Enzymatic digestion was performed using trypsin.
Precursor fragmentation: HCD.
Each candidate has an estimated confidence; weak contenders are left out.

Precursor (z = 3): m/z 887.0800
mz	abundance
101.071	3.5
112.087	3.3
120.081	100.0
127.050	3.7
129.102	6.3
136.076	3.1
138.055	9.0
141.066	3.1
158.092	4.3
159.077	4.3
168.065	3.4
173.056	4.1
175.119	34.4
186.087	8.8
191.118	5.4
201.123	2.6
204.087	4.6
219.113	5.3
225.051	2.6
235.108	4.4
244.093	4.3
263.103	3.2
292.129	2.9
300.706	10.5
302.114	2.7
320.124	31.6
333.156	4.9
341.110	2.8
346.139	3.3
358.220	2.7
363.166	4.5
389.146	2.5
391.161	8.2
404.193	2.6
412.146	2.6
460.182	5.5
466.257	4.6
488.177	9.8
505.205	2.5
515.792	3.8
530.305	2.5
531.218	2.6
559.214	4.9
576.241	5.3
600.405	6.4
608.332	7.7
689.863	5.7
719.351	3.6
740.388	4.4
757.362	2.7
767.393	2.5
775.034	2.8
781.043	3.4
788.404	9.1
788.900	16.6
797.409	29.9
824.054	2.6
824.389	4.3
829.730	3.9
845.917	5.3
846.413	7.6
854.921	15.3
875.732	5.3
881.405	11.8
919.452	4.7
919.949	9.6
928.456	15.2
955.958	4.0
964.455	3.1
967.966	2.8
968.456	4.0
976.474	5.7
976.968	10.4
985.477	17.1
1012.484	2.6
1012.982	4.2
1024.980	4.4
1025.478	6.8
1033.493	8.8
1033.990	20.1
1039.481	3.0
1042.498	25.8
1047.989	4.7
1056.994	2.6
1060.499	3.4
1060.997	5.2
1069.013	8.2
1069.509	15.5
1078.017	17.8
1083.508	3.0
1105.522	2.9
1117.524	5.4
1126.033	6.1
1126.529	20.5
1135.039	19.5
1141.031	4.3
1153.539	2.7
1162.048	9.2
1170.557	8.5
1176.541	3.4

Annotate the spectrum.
{"y1": 175.119, "y4": 600.405, "y4++": 300.706, "y5++": 358.220, "y7++": 466.257, "y8++": 515.792, "y10++": 608.332, "y11++": 689.863, "y12++": 740.388, "y13++": 797.409, "y14++": 854.921, "y15++": 928.456, "y16++": 985.477, "y17++": 1042.498, "y18++": 1078.017, "y19++": 1135.039, "y20++": 1170.557, "y21+++": 829.730, "b2": 173.056, "b3": 320.124, "b4": 391.161, "b5": 505.205, "b6": 576.241, "y1-NH3": 158.092, "y13-H2O++": 788.404, "y13-NH3++": 788.900, "y14-H2O++": 845.917, "y14-NH3++": 846.413, "y15-H2O++": 919.452, "y15-NH3++": 919.949, "y16-H2O++": 976.474, "y16-NH3++": 976.968, "y17-H2O++": 1033.493, "y17-NH3++": 1033.990, "y18-H2O++": 1069.013, "y18-NH3++": 1069.509, "y19-H2O++": 1126.033, "y19-NH3++": 1126.529, "y20-NH3++": 1162.048, "b3-H2O": 302.114, "b5-NH3": 488.177, "b6-NH3": 559.214, "a3": 292.129, "a4": 363.166, "p-NH3+++": 881.405, "internal-AN": 186.087, "internal-FA-CO": 191.118, "internal-FA": 219.113, "internal-DF-CO": 235.108, "internal-DF": 263.103, "internal-FAN": 333.156, "internal-FANA": 404.193, "imm. Q": 101.071, "imm. R-NH3": 112.087, "imm. F": 120.081, "imm. Y": 136.076}

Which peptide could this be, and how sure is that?
GDFANANNFDNTYGQVSEDLRRR (very strong)